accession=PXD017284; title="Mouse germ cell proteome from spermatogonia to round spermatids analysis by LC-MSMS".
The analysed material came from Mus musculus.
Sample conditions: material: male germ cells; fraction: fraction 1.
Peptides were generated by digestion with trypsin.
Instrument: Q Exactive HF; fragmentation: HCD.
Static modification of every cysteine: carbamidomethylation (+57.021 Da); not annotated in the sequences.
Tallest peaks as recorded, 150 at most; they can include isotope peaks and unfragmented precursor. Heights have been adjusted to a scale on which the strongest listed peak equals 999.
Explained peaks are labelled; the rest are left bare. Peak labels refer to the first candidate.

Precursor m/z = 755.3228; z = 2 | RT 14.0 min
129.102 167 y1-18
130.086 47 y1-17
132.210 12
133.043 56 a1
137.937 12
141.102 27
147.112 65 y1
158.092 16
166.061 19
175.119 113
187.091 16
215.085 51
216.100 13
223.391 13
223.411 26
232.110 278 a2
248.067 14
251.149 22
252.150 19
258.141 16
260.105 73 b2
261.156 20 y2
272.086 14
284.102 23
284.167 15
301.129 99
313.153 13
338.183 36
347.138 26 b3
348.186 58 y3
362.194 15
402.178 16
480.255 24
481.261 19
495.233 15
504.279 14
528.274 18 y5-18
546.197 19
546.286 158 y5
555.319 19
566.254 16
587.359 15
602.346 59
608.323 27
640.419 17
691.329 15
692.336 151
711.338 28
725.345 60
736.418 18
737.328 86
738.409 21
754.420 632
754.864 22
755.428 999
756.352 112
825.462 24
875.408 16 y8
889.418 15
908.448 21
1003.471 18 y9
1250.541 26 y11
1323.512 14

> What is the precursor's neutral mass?
Neutral mass = 2 × (m/z − 1.00728) = 1508.631 Da.

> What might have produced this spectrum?
  CVSCQNTNPTSNK (firm, 99%)

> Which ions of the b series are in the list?
b2 and b3.

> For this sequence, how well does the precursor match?
Calculated m/z: 755.3247; error: -2.5 ppm.

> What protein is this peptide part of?
E3 SUMO-protein ligase RanBP2 (Ranbp2, Q9ERU9), residues 1366 to 1378.